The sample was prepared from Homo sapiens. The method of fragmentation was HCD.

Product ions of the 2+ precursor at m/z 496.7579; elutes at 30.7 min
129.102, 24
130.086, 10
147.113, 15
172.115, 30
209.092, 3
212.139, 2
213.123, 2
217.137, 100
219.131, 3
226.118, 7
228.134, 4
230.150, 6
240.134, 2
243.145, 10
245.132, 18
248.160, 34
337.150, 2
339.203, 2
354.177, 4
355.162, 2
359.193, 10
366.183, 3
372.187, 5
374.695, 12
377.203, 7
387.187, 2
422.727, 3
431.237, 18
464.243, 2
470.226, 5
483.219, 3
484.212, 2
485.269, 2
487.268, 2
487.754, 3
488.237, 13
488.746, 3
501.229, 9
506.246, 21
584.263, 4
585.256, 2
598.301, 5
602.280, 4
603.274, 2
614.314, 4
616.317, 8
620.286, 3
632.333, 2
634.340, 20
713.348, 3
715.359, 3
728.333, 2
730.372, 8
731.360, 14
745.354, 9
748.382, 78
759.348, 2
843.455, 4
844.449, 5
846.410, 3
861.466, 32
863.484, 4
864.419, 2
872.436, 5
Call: MLNKEETK, 99%
PTMs: none
Elemental formula: C41H73N11O15S
Calculated mass: 991.5008 Da
Share of listed intensity explained: 82%
From protein: CD40 ligand (CD40LG, P29965)
Assignments: 147.113 [y1], 248.160 [y2], 377.203 [y3], 506.246 [y4], 634.340 [y5], 748.382 [y6], 374.695 [y6(2+)], 861.466 [y7], 431.237 [y7(2+)], 245.132 [b2], 487.268 [b4], 616.317 [b5], 745.354 [b6], 129.102 [y1-H2O], 130.086 [y1-NH3], 230.150 [y2-H2O], 359.193 [y3-H2O], 488.237 [y4-H2O], 730.372 [y6-H2O], 731.360 [y6-NH3], 366.183 [y6-NH3(2+)], 843.455 [y7-H2O], 422.727 [y7-NH3(2+)], 598.301 [b5-H2O], 728.333 [b6-NH3], 217.137 [a2], 487.754 [p-H2O(2+)], 228.134 [internal-LN], 243.145 [internal-NK], 354.177 [internal-NKE-H2O], 372.187 [internal-NKE], 387.187 [internal-KEE], 485.269 [internal-LNKE], 501.229 [internal-NKEE]